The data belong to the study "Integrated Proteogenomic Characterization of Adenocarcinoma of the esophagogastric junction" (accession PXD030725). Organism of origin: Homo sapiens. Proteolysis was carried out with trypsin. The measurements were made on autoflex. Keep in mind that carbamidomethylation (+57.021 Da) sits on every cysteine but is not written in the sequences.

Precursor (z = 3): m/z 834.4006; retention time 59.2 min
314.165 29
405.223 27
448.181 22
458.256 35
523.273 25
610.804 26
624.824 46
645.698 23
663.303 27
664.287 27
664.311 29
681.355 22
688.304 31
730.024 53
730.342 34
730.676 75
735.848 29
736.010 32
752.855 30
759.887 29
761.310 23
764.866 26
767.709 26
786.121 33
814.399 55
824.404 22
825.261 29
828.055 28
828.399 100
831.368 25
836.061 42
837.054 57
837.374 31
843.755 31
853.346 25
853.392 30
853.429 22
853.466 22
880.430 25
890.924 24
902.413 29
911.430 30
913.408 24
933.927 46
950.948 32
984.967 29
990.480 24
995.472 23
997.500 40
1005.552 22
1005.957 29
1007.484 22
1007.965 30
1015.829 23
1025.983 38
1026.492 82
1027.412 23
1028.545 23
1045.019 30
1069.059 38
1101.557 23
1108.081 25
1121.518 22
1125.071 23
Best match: EAIHALSSSEDGGHIFCTLESLK
Confidence: 90%
Other candidates: nothing close
Modified residues: only the fixed ones; Calculated monoisotopic mass: 2500.1904 Da; Cleavages seen: 8 of 22; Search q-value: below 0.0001; From protein: Telomere length regulation protein TEL2 homolog (TELO2, Q9Y4R8); Position in protein: 14-36; Species: Homo sapiens
Marked peaks: 314.165 (b3) | 458.256 (y4-H2O) | 681.355 (y12++) | 730.342 (y13-NH3++) | 752.855 (b15++) | 767.709 (y21+++) | 828.399 (precursor-H2O+++) | 933.927 (y17++) | 990.480 (y18++) | 997.500 (y8) | 1007.484 (b10-H2O) | 1025.983 (y19++) | 1026.492 (y19++ M+1) | 1121.518 (b21++)